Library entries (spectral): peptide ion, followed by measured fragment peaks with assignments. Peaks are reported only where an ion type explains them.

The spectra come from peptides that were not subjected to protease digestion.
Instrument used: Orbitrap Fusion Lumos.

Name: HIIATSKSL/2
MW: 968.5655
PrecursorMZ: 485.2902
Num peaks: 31
110.071 45 immonium H
132.102 6 y1
198.123 5 internal SK-H2O
201.123 5 y2-H2O
216.134 24 internal SK
219.133 24 y2
223.155 100 a2
251.149 75 b2
286.175 3 internal IAT
317.181 10 internal TSK
346.223 16 b3-H2O
364.233 18 b3
373.207 4 internal IATS
388.217 4 internal ATSK
434.259 7 y4
435.270 18 b4
518.307 12 b5-H2O
535.309 8 y5
536.317 16 b5
588.334 29 y6-H2O
595.354 3 a6
605.342 23 b6-H2O
623.350 17 b6
701.418 17 y7-H2O
719.428 56 y7
751.445 15 b7
810.480 8 a8
820.464 32 b8-H2O
832.513 18 y8
838.475 30 b8
969.569 70 prec
ID confidence: 0.99

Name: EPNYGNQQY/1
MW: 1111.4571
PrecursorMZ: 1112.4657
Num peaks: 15
136.075 53 immonium Y
182.080 23 y1
292.128 40 y2-H2O
310.139 24 y2
341.144 30 b3
420.186 45 y3-H2O
486.196 100 b4-H2O
543.219 47 b5-H2O
592.236 17 y5-NH3
657.260 36 b6-H2O
658.245 28 b6-NH3
675.271 29 b6
785.316 45 b7-H2O
786.304 18 b7-NH3
803.331 19 b7
ID confidence: 0.99

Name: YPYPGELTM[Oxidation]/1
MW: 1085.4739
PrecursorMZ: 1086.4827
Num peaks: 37
136.075 35 immonium Y
166.053 10 y1
233.128 35 a2
249.089 3 y2-H2O
261.122 40 b2
267.100 25 y2
284.123 91 internal PGE
300.154 9 internal GEL
318.144 6 internal YPG
362.172 4 y3-H2O
380.183 8 y3
397.207 72 internal PGEL
401.203 6 internal GELT
415.196 3 internal PYPG
424.185 17 b3
447.186 17 internal YPGE
498.256 23 internal PGELT
521.237 7 b4
544.238 9 internal PYPGE
578.260 4 b5
599.302 71 y6-CH4SO
645.289 19 y6-H2O
657.321 8 internal PYPGEL
663.300 100 y6
679.305 10 a6
689.291 4 b6-H2O
707.301 16 b6
762.365 13 y7-CH4SO
792.392 18 a7
820.384 11 b7
826.363 10 y7
859.416 7 y8-CH4SO
893.438 5 a8
903.423 4 b8-H2O
921.432 5 b8
923.416 7 y8
1022.480 30 prec-CH4SO
ID confidence: 0.99

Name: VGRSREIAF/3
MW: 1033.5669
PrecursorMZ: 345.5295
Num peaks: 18
120.081 63 immonium F
129.102 1 a2
166.086 25 y1
237.123 2 y2
313.197 1 b3
390.726 1 b7-H2O++
400.232 2 b4
528.334 3 a5
539.303 2 b5-NH3
556.330 23 b5
668.345 16 b6-NH3
685.373 100 b6
770.461 53 a7
781.426 2 b7-NH3
798.456 20 b7
841.496 77 a8
869.491 11 b8
935.503 8 y8
ID confidence: 0.99

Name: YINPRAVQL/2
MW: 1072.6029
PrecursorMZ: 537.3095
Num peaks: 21
101.071 2 immonium Q
132.102 5 y1
136.075 33 immonium Y
228.134 2 internal IN
242.149 5 y2-H2O
243.133 6 y2-NH3
249.159 50 a2
260.160 2 y2
277.154 13 b2
391.196 3 b3
552.324 4 internal PRAVQ
586.366 1 y5
683.418 42 y6
715.392 3 b6
780.435 13 y7-NH3
786.460 8 a7
797.461 100 y7
814.453 17 b7
910.545 12 y8
914.520 1 a8
942.514 7 b8
ID confidence: 0.99

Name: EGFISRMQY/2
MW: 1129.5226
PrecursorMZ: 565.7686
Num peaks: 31
101.071 2 immonium Q
102.055 2 a1
120.081 32 immonium F
136.075 19 immonium Y
169.060 6 b2-H2O
173.128 3 internal IS-CO
182.081 10 y1
187.071 9 b2
201.123 3 internal IS
260.106 2 internal MQ
292.128 4 y2-H2O
293.113 4 y2-NH3
316.128 3 b3-H2O
334.139 9 b3
503.238 8 internal SRMQ
580.254 3 y4-NH3
597.279 9 y4
667.285 22 y5-NH3
672.345 10 b6-H2O
684.312 100 y5
690.354 4 b6
780.370 5 y6-NH3
793.400 3 a7
797.395 61 y6
803.385 12 b7-H2O
821.400 5 b7
921.457 3 a8
931.444 15 b8-H2O
944.463 16 y7
949.453 5 b8
1001.483 11 y8
ID confidence: 0.99